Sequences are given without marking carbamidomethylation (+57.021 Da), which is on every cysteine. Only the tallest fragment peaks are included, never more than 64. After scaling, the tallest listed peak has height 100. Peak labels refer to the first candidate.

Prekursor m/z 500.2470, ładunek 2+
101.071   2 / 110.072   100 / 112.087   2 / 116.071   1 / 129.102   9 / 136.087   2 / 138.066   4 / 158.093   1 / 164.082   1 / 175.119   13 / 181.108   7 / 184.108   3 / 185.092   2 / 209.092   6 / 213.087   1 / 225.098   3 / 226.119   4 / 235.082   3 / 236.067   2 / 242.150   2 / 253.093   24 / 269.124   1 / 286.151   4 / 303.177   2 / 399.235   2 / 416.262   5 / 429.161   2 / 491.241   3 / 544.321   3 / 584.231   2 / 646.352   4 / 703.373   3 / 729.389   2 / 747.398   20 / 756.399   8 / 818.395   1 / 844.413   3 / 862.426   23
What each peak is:
imm(Q)	101.071
imm(H)	110.072
imm(R-NH3)	112.087
y1-NH3+	158.093
y1+	175.119
a2+	225.098
b2-H2O+	235.082
internal-LQ	242.150
b2+	253.093
y2-NH3+	286.151
y2+	303.177
y3-NH3+	399.235
y3+	416.262
p-H2O++	491.241
b5+	584.231
y5+	646.352
y6-H2O+	729.389
y6+	747.398
y7-H2O+	844.413
y7+	862.426
Peptide call: HDTTELQR (99%)
Modifications: none
Molecular formula: C40H66N14O16
Precursor mass error: +1.3 ppm
Share of listed intensity explained: 79%
Backbone bonds with an ion: 6 of 7
Protein match: Light-independent protochlorophyllide reductase subunit B (chlB, Q8GJN0)
Protein positions: 180-187
Taxon: Synechococcus elongatus
Observed mass: 998.479 Da

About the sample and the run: The sample comes from Synechococcus elongatus PCC 7942 = FACHB-805. The study examines how thylakoid membranes and photosynthetic complexes are formed in the cyanobacterium Synechococcus elongatus PCC 7942. Thylakoid biogenesis was modulated by light: cultures were grown 14 days under growth light or high light, then the high-light culture was moved to low light for 5 days. Thylakoid membrane proteomes were compared across these stages by label-free quantification. Recorded for this sample: strain: PCC 7942; material: isolated thylakoid membranes; genotype: wild type; medium: BG11; treatment: growth light (40 µmol photons m-2 s-1); time: 14 days. The enzyme used for digestion was trypsin. Recorded on Q Exactive.